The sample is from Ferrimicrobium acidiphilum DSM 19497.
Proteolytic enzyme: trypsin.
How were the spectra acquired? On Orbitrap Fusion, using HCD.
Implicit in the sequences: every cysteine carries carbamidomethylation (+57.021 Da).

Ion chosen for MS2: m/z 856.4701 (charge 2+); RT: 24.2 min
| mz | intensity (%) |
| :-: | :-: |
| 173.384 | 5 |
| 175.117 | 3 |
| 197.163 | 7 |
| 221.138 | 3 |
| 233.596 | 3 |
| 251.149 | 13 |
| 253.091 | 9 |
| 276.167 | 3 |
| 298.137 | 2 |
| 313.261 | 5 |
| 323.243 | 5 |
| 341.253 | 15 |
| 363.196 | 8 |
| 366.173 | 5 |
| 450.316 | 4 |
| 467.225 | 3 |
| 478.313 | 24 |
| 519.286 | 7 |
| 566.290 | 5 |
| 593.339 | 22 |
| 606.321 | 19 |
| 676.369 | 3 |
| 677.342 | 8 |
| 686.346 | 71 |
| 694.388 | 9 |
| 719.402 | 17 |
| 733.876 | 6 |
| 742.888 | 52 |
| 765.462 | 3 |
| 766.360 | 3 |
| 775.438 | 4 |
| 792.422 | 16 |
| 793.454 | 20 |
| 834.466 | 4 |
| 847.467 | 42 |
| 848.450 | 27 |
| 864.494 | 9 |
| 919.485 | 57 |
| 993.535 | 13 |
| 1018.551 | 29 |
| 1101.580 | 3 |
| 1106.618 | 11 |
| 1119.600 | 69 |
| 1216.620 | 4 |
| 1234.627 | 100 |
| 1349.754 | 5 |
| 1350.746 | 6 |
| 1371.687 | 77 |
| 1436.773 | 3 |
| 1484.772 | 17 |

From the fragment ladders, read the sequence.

The neutral mass is 1710.926 Da for the 2+ precursor at m/z 856.4701.

Beginning at water plus a proton (19.018), read the y ions from the C-terminus:
y1 175.117: +156.099 = R
y2 276.167: +101.050 = T
y3 363.196: +87.029 = S
y? 519.286: +156.090 = a gap that may be R, or G + V (this step gives no order)
y? 606.321: +87.035 = S
y? 719.402: +113.081 = L/I
y? 848.450: +129.048 = E
y? 919.485: +71.035 = A
y? 1018.551: +99.066 = V
y? 1119.600: +101.049 = T
y? 1234.627: +115.027 = D
y? 1371.687: +137.060 = H
y? 1484.772: +113.085 = L/I
Between the last y ion and the whole peptide (MH+): 227.16 = a gap that may be K + V (this step gives no order)

Start at 1.007 (a proton) and follow the b series from the N-terminus:
b? 341.253: +340.246 = a gap, left open
b? 478.313: +137.060 = H
b? 593.339: +115.026 = D
b? 694.388: +101.049 = T
b? 793.454: +99.066 = V
b? 864.494: +71.040 = A
b? 993.535: +129.041 = E
b? 1106.618: +113.083 = L/I
b? 1436.773: +330.155 = a gap, left open
What remains between the final b ion and the whole peptide (MH+, less water)? 257.15 = a gap that may be E + K, or R + T (this step gives no order)

What the steps support is [227.16 Da]LHDTVAELS[156.090 Da]STR; they leave the rest open. Any L could be I.

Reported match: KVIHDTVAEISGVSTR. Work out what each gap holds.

- KV: calculated 227.163, observed 227.16
- GV: calculated 156.090, observed 156.090
Its calculated mass is 1710.926 Da, and the precursor gives 1710.926.

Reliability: very high
What each peak is: 1234.627 y12, 1371.687 y13, 686.346 y13++, 1119.600 y11, 919.485 y9, 742.888 y14++, 847.467 p-H2O++, 1018.551 y10, 848.450 y8, 478.313 b4, 593.339 b5, 793.454 b7, 606.321 y6, 719.402 y7, 1484.772 y14, 792.422 y15++, 341.253 b3, 993.535 b9, 251.149 int(IH), 1106.618 b10, 694.388 b6, 253.091 int(HD), 864.494 b8, 677.342 y13-H2O++, 363.196 y3, 519.286 y5, 733.876 y14-H2O++, 323.243 b3-H2O, 313.261 a3, 450.316 a4, 775.438 b7-H2O, 1216.620 y12-H2O, 1436.773 b14, 1101.580 y11-H2O, 765.462 a7, 175.117 y1, 276.167 y2, 467.225 int(IHDT)